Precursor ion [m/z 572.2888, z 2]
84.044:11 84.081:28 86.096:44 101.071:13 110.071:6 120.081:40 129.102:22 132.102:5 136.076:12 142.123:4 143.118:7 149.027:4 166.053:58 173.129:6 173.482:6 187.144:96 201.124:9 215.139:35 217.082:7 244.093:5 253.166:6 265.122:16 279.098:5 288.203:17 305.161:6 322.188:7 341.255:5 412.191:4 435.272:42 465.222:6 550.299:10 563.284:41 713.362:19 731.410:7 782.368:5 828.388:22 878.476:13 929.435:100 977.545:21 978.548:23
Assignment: TLTDYDIRF 99%
Chemical formula: C52H78N12O17; Monoisotopic mass: 1142.5608 Da; Error: +2.0 ppm; Share of listed intensity explained: 62%; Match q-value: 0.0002; Residues the ladder does not order: T1-L2, R8-F9
Matched peaks: y2 (322.188), y3 (435.272), y4 (550.299), y5 (713.362), y6 (828.388), y7 (929.435), y7^2 (465.222), b2 (215.139), y2-NH3 (305.161), a2 (187.144), p-H2O^2 (563.284), TD internal (217.082), DY internal (279.098), imm L/I (86.096), imm F (120.081), imm Y (136.076)
Probable second peptide in the scan: KLVDQFFVM[+15.9949]/2 at m/z 571.80, with y1 (166.053), y2 (265.122), b3 (341.255), y3 (412.191), b6 (731.410), b7 (878.476), b8 (977.545)

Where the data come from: Species sampled: Homo sapiens. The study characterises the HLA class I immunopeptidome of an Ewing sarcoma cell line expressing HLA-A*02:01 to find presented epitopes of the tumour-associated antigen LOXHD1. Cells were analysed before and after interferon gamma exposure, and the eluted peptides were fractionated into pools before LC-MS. The sample: run type: fraction series; strain: SK-N-MC expressing HLA-A*02:01; material: cells; health: Ewing sarcoma; treatment: interferon gamma; dose: 100 IU/mL; time: 24 h; extract: HLA class I peptides (bb7.2 immunoprecipitation); fraction: 4. Digestion: none; peptides measured without protease treatment. Data were collected with HCD fragmentation on Orbitrap Fusion.